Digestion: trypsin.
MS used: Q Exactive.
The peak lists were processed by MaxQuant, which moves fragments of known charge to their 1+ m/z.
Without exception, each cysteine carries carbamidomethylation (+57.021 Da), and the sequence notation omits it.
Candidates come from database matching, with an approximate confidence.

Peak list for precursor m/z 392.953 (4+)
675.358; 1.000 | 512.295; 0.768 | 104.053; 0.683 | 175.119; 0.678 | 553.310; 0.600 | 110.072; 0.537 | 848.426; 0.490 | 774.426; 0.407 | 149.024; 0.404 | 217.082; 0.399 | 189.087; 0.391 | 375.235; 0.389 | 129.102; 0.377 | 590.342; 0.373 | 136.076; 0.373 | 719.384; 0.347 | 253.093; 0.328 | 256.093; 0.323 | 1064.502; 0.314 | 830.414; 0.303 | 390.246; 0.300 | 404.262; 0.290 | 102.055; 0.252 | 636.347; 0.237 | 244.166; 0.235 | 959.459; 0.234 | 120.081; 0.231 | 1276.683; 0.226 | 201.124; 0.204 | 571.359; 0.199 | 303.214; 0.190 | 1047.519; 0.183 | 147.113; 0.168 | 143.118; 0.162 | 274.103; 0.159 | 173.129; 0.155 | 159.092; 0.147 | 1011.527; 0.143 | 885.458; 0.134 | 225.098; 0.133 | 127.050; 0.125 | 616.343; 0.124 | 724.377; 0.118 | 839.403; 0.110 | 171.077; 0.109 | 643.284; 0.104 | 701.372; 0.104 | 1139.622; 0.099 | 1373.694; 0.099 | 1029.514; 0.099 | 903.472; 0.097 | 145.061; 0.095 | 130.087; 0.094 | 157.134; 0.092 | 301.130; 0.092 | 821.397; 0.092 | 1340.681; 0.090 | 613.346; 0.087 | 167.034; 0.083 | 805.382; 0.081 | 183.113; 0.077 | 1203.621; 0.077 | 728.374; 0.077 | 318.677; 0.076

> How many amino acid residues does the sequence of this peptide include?
Peptide length = 12 residues.

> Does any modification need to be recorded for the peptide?
Affirmative: oxidation on M8.

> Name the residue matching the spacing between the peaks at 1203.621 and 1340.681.
Gap 137.060: histidine (H), residue mass 137.059.

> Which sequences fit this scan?
#1 IDHKFDLM[+15.9949]YSKR	0.99

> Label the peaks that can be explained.
104.053 -> immonium M, 175.119 -> y1, 553.310 -> y4, 110.072 -> immonium H, 136.076 -> immonium Y, 390.246 -> y3, 636.347 -> y5-CH4SO, 120.081 -> immonium F, 1276.683 -> y10-CH4SO, 201.124 -> a2, 303.214 -> y2, 1011.527 -> y8-CH4SO, 1139.622 -> y9-CH4SO, 1340.681 -> y10, 1203.621 -> y9

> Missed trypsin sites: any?
n = 2; after K4 and K11.

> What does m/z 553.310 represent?
The peak at m/z 553.310 is the ion y4, which here means the last 4 residues (YSKR), charge 1+.